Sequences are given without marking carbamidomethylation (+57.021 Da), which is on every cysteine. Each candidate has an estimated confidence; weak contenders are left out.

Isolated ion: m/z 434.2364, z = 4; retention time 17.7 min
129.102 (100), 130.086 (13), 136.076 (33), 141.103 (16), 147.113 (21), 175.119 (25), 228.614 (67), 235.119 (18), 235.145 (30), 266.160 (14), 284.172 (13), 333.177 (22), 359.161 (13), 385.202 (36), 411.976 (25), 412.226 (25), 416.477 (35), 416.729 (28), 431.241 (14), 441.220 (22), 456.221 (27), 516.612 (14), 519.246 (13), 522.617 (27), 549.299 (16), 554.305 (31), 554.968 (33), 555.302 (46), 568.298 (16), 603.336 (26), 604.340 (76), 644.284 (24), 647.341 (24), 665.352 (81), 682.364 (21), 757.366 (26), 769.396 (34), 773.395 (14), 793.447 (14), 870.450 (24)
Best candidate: APSRN[Deamidated]GMILKPHFHK (0.90)
PTMs: deamidation on N5
Elemental formula: C78H124N24O19S
Monoisotopic mass: 1732.9195 Da
Bonds covered: 10 of 14
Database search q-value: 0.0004
Species: Mus musculus
Observed mass: 1732.916 Da
Residues whose order the peaks leave open: S3-R4, G6-L9
Marked peaks:
129.102 100 y1-H2O
130.086 13 y1-NH3
136.076 33 ?
141.103 16 a2
147.113 21 y1
175.119 25 ?
228.614 67 ?
235.119 18 ?
235.145 30 ?
266.160 14 y2-H2O
284.172 13 y2
333.177 22 y5 2+
359.161 13 ?
385.202 36 ?
411.976 25 ?
412.226 25 b4
416.477 35 y14 4+
416.729 28 y14 4+ M+1
431.241 14 y3
441.220 22 ?
456.221 27 int(PSRN[Deamidated])
516.612 14 ?
519.246 13 int(PHFH)
522.617 27 y13 3+
549.299 16 ?
554.305 31 ?
554.968 33 y14 3+
555.302 46 y14 3+ M+1
568.298 16 y4
603.336 26 ?
604.340 76 y10 2+
644.284 24 int(PSRN[Deamidated]GM)
647.341 24 ?
665.352 81 y5
682.364 21 ?
757.366 26 ?
769.396 34 ?
773.395 14 ?
793.447 14 y6
870.450 24 ?

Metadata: Origin (species): Mus musculus. Conditions of this sample: material: kidney; time: adult; extract: 80S ribosome (monosome) proteins. The proteins underwent trypsin digestion. Fragmentation by HCD; spectra measured on Orbitrap Fusion Lumos.